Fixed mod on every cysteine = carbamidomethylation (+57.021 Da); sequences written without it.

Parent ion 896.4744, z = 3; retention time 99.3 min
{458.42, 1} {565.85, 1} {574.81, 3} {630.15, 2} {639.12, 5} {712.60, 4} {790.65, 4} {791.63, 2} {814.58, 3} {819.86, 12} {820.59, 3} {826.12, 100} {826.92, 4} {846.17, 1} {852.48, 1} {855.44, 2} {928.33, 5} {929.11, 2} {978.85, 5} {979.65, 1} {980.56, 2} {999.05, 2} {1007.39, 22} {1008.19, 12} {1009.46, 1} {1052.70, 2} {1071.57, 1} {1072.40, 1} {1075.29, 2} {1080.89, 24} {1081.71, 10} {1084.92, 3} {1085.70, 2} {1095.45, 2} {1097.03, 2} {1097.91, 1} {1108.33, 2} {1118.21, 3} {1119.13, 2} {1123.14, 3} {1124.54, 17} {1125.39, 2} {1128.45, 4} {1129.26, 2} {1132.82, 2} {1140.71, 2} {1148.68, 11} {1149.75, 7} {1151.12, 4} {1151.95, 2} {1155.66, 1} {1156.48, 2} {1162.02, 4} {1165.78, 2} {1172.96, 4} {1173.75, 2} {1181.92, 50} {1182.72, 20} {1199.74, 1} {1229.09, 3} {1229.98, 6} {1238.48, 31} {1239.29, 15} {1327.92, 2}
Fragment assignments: 980.56 y9, 1148.68 y11 +PA, 574.81 y11++, 639.12 y12++ +K, 712.60 y13++ +F, 790.65 y15++ +GV, 1007.39 y19++, 1080.89 y20++ +F, 1124.54 y21++ +S, 1181.92 y22++ +N, 1238.48 y23++ +I, 826.12 y23+++, 1165.78 b11, 1229.09 y23-H2O++, 819.86 y23-H2O+++, 814.58 b8-H2O, 1149.75 y11 iso1
Ranking: {"LVINSFGTFQ[Deamidated]GVFKPASSSFNPLTK": "leaning, 80%", "LVINSFGTFQGVFKPASSSFN[Deamidated]PLTK": "doubtful, 5%"}
These differ only in where the modification sits.

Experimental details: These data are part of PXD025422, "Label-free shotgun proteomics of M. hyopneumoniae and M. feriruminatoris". The study covers Mesomycoplasma hyopneumoniae 232 and Mycoplasma feriruminatoris. Experimental condition: strain: 232; material: cells; medium: Hayflick medium without glucose with 0.5% sodium pyruvate; time: 48 h growth. Proteolysis was carried out with trypsin. Recorded with CID fragmentation (instrument: LTQ Orbitrap Velos). Expect fragment mass errors of up to 0.5 m/z.